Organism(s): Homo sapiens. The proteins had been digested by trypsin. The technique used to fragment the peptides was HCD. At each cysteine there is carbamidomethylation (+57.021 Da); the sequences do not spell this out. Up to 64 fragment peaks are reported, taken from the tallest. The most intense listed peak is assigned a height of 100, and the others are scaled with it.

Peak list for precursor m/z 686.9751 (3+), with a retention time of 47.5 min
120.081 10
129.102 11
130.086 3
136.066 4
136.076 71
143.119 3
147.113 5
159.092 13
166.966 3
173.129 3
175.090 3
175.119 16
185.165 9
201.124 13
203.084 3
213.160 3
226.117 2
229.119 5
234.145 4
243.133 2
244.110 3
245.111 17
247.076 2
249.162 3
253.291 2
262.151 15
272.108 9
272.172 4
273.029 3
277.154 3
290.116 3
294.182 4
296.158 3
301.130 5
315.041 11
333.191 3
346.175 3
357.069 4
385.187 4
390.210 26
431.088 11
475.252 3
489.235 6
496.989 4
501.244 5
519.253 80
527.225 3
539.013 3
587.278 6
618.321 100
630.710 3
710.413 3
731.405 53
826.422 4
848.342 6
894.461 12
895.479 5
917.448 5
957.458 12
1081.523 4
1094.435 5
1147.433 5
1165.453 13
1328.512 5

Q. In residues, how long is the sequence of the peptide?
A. It contains 18 residues.

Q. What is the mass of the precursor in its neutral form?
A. M = (m/z − 1.00728) × 3 = 2057.903 Da.

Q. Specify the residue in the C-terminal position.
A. R, that is, arginine.

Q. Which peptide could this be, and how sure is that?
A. MASISDQDMDAYLVEQSR
Posterior probability: 99%

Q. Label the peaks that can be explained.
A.
imm(Y)	136.076
SI-CO internal	173.129
a2	175.090
y1	175.119
LV-CO internal	185.165
SI internal	201.124
b2	203.084
LV internal	213.160
VE internal	229.119
DM internal	247.076
YL-CO internal	249.162
y2	262.151
b3-H2O	272.108
YL internal	277.154
b3	290.116
b4-H2O	385.187
y3	390.210
y4-H2O	501.244
y4	519.253
y5	618.321
y6	731.405
b8	848.342
y7	894.461
b11-H2O	1147.433
b11	1165.453
b12	1328.512

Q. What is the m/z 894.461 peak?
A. mz=894.461; ion=y7; description=the last 7 residues (YLVEQSR), charge 1+

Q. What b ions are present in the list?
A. b2, b3, b8, b11 and b12.

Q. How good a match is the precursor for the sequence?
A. The error is 0.0 ppm, given a calculated m/z of 686.9751.

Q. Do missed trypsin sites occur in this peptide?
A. No site was missed.